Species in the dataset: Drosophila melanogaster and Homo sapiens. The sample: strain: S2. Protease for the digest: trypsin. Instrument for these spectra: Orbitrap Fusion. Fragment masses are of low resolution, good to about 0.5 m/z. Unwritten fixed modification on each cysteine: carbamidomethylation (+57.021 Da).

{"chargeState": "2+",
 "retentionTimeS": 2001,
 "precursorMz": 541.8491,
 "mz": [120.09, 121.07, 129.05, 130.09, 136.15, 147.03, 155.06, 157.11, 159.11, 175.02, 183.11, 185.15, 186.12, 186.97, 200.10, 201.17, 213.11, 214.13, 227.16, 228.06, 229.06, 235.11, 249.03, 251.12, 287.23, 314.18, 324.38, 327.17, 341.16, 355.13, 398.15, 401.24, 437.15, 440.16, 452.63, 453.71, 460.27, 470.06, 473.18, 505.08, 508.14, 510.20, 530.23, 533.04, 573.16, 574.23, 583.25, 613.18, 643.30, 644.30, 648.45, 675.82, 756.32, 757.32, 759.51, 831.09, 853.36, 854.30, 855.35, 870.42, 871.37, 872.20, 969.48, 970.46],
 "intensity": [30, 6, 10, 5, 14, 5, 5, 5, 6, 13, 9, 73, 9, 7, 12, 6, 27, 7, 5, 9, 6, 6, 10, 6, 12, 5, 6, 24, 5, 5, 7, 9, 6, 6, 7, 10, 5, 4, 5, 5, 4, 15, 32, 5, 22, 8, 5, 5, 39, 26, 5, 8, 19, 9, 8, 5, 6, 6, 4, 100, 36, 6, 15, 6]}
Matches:
#1 IVNLLELIR	0.99
Explained intensity: 52%; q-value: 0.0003; Species: Drosophila melanogaster; Neutral mass: 1081.684 Da; Order not shown by the fragments: none
Annotation: 870.42 is y7, 185.15 is a2, 643.30 is y5, 871.37 is y7 M+1, 530.23 is y4, 213.11 is b2, 327.17 is b3, 756.32 is y6, 969.48 is y8, 175.02 is y1, 401.24 is y3, 757.32 is y6 M+1, 970.46 is y8 M+1, 440.16 is b4, 853.36 is y7-NH3, 157.11 is y1-H2O